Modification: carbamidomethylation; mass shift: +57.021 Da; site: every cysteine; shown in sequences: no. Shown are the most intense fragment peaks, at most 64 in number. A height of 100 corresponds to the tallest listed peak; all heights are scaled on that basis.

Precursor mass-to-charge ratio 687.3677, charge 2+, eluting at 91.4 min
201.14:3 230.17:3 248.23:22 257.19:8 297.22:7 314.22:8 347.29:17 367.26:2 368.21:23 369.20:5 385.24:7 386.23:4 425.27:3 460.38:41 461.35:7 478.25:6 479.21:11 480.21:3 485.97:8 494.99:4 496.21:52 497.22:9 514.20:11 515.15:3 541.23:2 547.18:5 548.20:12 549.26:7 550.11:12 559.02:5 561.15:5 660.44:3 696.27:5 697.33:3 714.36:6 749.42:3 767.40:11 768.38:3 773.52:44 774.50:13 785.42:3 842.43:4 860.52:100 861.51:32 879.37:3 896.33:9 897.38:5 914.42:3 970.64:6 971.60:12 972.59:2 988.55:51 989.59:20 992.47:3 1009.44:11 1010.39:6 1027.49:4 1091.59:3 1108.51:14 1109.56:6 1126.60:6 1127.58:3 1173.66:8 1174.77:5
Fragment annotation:
248.23 y2 +TK
347.29 y3 +V
460.38 y4 +L
660.44 y6 +AE
773.52 y7 +I
860.52 y8 +S
988.55 y9 +Q
494.99 y9^2
559.02 y10^2 +Q
1173.66 y11 +G
201.14 b2 +EA
386.23 b4 +GQ
514.20 b5 +Q
714.36 b7 +SI
785.42 b8 +A
914.42 b9 +E
1027.49 b10 +L
1126.60 b11 +V
842.43 y8-H2O
970.64 y9-H2O
971.60 y9-NH3
550.11 y10-H2O^2
368.21 b4-H2O
496.21 b5-H2O
696.27 b7-H2O
767.40 b8-H2O
896.33 b9-H2O
1009.44 b10-H2O
1108.51 b11-H2O
461.35 y4 M+1
515.15 b5 M+1
774.50 y7 M+1
861.51 y8 M+1
972.59 y9-NH3 M+1
989.59 y9 M+1
1010.39 b10-H2O M+1
1127.58 b11 M+1
1174.77 y11 M+1
Best hit: EAGQQSIAELVTK
Estimated confidence: 0.99
PTMs: none | Bond coverage: 10 of 12 | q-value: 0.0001 | Precursor neutral mass: 1372.721 Da

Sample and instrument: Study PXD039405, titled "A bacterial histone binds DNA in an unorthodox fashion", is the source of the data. Sample details: organism: Bdellovibrio bacteriovorus; material: cells; extract: sucrose gradient top fraction (soluble cytosolic proteins); method: LTQ Orbitrap Velos, CID, 120 min stepped gradient. Digested with trypsin. Fragmentation type: CID. Expect fragment mass errors of up to 0.5 m/z.